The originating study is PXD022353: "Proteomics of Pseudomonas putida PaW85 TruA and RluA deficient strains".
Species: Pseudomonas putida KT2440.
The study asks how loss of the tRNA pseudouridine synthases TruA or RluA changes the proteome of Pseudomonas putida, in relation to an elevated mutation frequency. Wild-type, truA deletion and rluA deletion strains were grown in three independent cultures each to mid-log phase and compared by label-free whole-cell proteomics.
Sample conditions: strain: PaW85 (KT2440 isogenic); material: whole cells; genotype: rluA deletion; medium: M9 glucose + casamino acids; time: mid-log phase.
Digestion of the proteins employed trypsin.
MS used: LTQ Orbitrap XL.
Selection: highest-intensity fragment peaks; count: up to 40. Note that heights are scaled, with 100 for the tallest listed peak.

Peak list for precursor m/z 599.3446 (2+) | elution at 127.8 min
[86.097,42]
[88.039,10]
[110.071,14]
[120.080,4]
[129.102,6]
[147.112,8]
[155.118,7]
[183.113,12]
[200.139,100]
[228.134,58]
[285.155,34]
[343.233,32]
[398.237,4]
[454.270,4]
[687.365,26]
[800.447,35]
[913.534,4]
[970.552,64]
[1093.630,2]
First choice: NLGLLSEQPVK
Confidence: 0.99
Could also be: none
Molecular formula: C53H92N14O17
Calculated monoisotopic mass: 1196.6765 Da
Precursor mass error: -1.5 ppm
Intensity explained: 89%
Bonds covered: 6 of 10
Protein match: Saccharopine dehydrogenase (PP_2928, Q88IS1)
Position in protein: 274-284
Precursor neutral mass: 1196.675 Da
Order not shown by the fragments: N1-L2, S6-Q8, P9-V10
Peak labels:
y1: 147.112
y3: 343.233
y6: 687.365
y7: 800.447
y8: 913.534
y9: 970.552
b2: 228.134
b3: 285.155
b4: 398.237
y1-H2O: 129.102
a2: 200.139
immonium L/I: 86.097